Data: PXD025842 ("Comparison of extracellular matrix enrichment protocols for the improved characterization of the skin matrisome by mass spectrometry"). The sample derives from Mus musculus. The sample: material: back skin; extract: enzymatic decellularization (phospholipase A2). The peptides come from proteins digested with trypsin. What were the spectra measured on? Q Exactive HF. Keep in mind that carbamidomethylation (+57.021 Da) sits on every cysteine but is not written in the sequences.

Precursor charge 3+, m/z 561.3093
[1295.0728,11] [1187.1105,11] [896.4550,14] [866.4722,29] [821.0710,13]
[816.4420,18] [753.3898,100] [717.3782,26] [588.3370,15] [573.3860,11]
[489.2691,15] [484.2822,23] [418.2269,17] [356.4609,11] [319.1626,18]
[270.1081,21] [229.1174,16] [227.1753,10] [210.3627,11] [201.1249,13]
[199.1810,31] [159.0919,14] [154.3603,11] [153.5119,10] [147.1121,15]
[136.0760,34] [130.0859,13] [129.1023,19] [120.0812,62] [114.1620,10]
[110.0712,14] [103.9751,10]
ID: RDIVPGDIVEVAVGDK (secure, 99%)
Modifications: none; Molecular formula: C73H124N20O25; Calculated mass: 1680.9046 Da; Matched intensity: 55%; Backbone bonds with an ion: 9 of 15; Measured neutral mass: 1680.906 Da; Specificity: one end was not made by the enzyme; Stretches of unproven order: R1-V4, P5-D7, G14-D15
Fragment assignments: 147.11 y1; 319.16 y3; 418.23 y4; 489.27 y5; 588.34 y6; 717.38 y7; 816.44 y8; 484.28 b4; 753.39 b7; 866.47 b8; 129.10 y1-H2O; 130.09 y1-NH3; 201.12 int DI-CO; 229.12 int DI; 270.11 int PGD